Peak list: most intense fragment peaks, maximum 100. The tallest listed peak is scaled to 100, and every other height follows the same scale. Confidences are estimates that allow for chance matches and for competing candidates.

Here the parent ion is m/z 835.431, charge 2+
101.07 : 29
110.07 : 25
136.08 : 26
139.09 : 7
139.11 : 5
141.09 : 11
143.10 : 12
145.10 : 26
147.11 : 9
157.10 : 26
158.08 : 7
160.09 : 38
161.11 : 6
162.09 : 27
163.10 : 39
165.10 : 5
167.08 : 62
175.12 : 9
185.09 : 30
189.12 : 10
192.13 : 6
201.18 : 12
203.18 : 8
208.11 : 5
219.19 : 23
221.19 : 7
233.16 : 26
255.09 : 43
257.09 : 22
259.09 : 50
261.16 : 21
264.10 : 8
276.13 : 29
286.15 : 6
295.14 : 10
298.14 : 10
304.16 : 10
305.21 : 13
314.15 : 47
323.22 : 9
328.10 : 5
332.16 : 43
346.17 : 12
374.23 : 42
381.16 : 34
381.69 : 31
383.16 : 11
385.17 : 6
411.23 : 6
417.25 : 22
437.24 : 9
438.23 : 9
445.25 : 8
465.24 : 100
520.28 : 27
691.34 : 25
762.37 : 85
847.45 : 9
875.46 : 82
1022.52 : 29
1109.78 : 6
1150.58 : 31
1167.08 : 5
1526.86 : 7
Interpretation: (itraq8)-C(cam)PEAIFQPSFLG
Chance of being right: 0.50
Alternatives: (itraq8)-C(cam)PEALFQPSFLG - 0.50
The I/L forms fit the peaks equally well.
Marked peaks for the leading candidate: b1 = 465.24, b4 = 762.37, b5 = 875.46, int(PSF-H2O) = 314.15, int(PSF) = 332.16, b7 = 1150.58, b6 = 1022.52, immonium Q = 101.07, y5 = 520.28, b3 = 691.34, y2 = 189.12, int(PEA) = 298.14, a1 = 437.24

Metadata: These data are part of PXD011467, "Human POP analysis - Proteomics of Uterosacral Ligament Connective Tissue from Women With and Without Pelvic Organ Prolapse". This one is from Homo sapiens. Sample details: material: uterosacral ligament connective tissue. The protein sample was treated with trypsin for digestion. Measurements were performed with Q Exactive as the instrument.